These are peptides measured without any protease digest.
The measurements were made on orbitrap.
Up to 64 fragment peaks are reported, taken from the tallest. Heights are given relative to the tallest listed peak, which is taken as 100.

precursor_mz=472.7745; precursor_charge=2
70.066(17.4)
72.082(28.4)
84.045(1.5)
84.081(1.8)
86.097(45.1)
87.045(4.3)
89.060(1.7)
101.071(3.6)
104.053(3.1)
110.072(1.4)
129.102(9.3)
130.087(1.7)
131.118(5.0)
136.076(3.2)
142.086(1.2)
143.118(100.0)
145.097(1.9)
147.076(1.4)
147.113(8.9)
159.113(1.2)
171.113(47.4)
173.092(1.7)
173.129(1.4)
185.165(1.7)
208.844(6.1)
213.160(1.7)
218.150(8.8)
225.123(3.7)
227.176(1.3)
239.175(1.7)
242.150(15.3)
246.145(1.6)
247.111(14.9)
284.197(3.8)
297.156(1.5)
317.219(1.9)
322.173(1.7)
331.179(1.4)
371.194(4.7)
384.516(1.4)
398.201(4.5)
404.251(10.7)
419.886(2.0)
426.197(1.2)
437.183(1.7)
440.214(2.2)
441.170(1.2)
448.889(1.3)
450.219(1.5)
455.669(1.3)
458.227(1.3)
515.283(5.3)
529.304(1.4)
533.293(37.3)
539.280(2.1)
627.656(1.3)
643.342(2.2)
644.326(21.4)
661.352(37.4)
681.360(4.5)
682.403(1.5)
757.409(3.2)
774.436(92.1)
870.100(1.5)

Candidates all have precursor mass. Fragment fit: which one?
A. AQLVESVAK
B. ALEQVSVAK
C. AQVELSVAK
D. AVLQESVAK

D (AVLQESVAK). How many b and y ions match? 5 for A, 4 for B, 4 for C and 10 for D.

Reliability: 99%
Labelled peaks: 147.113 = y1; 218.150 = y2; 317.219 = y3; 404.251 = y4; 533.293 = y5; 661.352 = y6; 331.179 = y6++; 774.436 = y7; 171.113 = b2; 284.197 = b3; 129.102 = y1-H2O; 130.087 = y1-NH3; 515.283 = y5-H2O; 643.342 = y6-H2O; 644.326 = y6-NH3; 322.173 = y6-H2O++; 757.409 = y7-NH3; 143.118 = a2; 185.165 = int VL-CO; 213.160 = int VL; 242.150 = int LQ; 371.194 = int LQE; 458.227 = int LQES; 72.082 = Imm-V; 84.045 = Imm-E-H2O; 84.081 = Imm-K-NH3; 86.097 = Imm-L/I; 101.071 = Imm-Q